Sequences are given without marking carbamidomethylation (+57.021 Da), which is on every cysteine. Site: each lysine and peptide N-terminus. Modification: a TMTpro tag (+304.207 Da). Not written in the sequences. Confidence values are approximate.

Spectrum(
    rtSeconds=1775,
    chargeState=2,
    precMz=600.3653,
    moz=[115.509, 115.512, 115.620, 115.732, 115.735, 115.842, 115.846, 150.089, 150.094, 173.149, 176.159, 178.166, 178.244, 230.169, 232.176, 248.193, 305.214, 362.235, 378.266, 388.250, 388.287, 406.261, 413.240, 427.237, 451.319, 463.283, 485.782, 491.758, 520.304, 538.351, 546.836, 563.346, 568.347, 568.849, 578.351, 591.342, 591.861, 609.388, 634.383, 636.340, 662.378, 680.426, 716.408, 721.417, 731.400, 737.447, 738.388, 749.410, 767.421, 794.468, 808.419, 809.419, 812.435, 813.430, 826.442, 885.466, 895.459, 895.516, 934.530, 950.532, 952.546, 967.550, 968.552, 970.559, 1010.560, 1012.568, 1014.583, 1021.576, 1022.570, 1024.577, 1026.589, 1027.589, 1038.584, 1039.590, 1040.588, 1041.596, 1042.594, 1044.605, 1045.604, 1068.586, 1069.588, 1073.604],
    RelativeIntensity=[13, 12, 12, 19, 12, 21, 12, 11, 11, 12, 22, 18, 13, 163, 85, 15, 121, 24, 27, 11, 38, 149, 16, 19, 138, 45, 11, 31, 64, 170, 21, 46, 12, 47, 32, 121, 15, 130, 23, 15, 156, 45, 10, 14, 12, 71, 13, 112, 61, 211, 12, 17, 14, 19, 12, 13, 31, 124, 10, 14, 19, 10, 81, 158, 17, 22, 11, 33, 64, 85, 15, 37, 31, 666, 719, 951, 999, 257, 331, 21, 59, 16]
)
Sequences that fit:
  TGGAASK (99%)
Monoisotopic mass: 1198.7167 Da
Precursor error: -0.5 ppm
Share of listed intensity explained: 22%
Backbone bonds with an ion: 6 of 6
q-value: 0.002
Precursor neutral mass: 1198.716 Da
Residues the ladder does not order: none
Fragment assignments:
305.214	whole tag
378.266	a1
406.261	b1
451.319	y1
463.283	b2
520.304	b3
538.351	y2
563.346	a4
591.342	b4
609.388	y3
634.383	a5
662.378	b5
680.426	y4
721.417	a6
731.400	b6-H2O
737.447	y5
749.410	b6
794.468	y6

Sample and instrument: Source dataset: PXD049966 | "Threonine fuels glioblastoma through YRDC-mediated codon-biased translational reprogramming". Species of origin: Homo sapiens. The sample: strain: GSC456; material: glioblastoma stem cells; health: glioblastoma; fraction: 04. Digest: trypsin. Tandem mass spectra were obtained on Orbitrap Fusion Lumos by means of HCD fragmentation.